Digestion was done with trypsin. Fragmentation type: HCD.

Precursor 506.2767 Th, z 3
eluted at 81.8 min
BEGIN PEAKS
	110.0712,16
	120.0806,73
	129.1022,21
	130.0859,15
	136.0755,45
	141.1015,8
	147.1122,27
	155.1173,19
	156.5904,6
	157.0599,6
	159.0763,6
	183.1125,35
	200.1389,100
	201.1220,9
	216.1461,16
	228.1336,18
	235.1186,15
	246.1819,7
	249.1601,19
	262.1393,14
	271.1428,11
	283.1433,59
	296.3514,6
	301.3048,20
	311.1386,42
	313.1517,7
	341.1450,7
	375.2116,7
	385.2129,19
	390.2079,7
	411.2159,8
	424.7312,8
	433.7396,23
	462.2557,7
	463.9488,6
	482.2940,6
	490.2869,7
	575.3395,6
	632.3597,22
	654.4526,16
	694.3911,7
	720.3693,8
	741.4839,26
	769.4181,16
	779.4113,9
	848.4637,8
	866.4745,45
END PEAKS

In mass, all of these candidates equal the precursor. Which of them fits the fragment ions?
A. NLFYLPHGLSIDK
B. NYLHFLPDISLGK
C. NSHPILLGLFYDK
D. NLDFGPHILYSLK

Best fit: A

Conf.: very strong
Ions assigned: 147.1122 (y1+); 262.1393 (y2+); 462.2557 (y4+); 575.3395 (y5+); 632.3597 (y6+); 769.4181 (y7+); 385.2129 (y7++); 866.4745 (y8+); 433.7396 (y8++); 228.1336 (b2+); 129.1022 (y1-H2O+); 130.0859 (y1-NH3+); 848.4637 (y8-H2O+); 424.7312 (y8-H2O++); 200.1389 (a2+); 183.1125 (internal LS-H2O); 201.1220 (internal LS); 235.1186 (internal PH); 283.1433 (internal FY-CO); 311.1386 (internal FY); 110.0712 (immonium H); 120.0806 (immonium F); 136.0755 (immonium Y)